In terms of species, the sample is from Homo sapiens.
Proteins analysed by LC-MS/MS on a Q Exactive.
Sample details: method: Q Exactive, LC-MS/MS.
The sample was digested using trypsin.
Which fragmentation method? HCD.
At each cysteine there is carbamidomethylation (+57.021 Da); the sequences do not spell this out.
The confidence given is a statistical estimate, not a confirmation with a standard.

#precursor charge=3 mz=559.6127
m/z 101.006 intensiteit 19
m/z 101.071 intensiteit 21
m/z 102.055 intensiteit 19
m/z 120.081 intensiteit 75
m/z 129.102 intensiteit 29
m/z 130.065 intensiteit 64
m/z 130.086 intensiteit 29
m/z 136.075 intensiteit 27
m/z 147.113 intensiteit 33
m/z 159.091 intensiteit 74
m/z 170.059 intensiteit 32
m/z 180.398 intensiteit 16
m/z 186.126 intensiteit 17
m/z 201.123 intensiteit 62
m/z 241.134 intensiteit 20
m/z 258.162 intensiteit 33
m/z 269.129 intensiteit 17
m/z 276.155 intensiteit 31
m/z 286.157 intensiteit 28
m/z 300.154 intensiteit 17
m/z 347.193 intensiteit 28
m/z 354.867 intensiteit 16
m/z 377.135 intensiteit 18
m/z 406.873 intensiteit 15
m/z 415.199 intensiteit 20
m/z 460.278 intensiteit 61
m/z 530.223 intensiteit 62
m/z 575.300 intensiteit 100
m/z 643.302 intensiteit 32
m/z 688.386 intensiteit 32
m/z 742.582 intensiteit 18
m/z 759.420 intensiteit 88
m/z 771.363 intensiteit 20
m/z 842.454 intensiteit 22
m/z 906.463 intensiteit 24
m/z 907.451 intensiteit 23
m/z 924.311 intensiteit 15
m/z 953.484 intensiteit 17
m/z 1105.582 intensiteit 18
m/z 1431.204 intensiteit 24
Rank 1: WVEDIQM[Oxidation]AIDLAEK (almost certain, 99%)
Mods: oxidation on M7; Mass error: +2.1 ppm; Backbone bonds with an ion: 12 of 13; Order not fixed by the main ion series: W1-V2
What each peak is: [(147.113, "y1"), (276.155, "y2"), (347.193, "y3"), (460.278, "y4"), (575.300, "y5"), (688.386, "y6"), (759.420, "y7"), (906.463, "y8"), (286.157, "b2"), (415.199, "b3"), (530.223, "b4"), (643.302, "b5"), (771.363, "b6"), (129.102, "y1-H2O"), (130.086, "y1-NH3"), (258.162, "a2"), (300.154, "internal AID"), (101.071, "imm Q"), (102.055, "imm E"), (159.091, "imm W")]